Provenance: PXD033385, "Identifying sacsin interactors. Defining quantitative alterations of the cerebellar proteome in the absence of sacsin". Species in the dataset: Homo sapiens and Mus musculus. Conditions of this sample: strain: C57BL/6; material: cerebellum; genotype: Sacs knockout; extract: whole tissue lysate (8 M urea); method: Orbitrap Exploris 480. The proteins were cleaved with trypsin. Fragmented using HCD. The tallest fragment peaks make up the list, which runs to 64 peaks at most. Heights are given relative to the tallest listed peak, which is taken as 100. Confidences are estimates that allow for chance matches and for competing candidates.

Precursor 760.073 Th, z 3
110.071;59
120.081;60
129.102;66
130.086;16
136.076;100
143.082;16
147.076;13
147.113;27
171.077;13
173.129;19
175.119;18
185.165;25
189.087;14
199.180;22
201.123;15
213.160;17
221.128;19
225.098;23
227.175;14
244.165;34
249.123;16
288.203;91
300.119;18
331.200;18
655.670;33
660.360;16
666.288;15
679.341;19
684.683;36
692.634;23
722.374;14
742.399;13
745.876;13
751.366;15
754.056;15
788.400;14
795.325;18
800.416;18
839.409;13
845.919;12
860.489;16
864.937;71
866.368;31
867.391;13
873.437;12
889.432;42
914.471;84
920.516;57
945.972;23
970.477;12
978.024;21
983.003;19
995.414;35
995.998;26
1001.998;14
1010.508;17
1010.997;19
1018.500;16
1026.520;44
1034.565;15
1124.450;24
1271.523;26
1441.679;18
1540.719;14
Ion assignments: 175.119 [y1], 288.203 [y2], 800.416 [y13^2], 864.937 [y14^2], 914.471 [y15^2], 983.003 [y16^2], 655.670 [y16^3], 1026.520 [y17^2], 684.683 [y17^3], 722.374 [y18^3], 227.175 [b2], 995.998 [b17^2], 199.180 [a2], 110.071 [immonium H]
Proposed peptide: ILSHVEEGNVVQLDRWDLR (high, 90%)
Modifications: none | Chemical formula: C100H160N30O31 | Explained intensity: 33% | Bonds covered: 8 of 18 | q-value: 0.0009 | Source protein: Diacylglycerol kinase zeta (Dgkz, Q80UP3) | Order taken from the database: E7-D17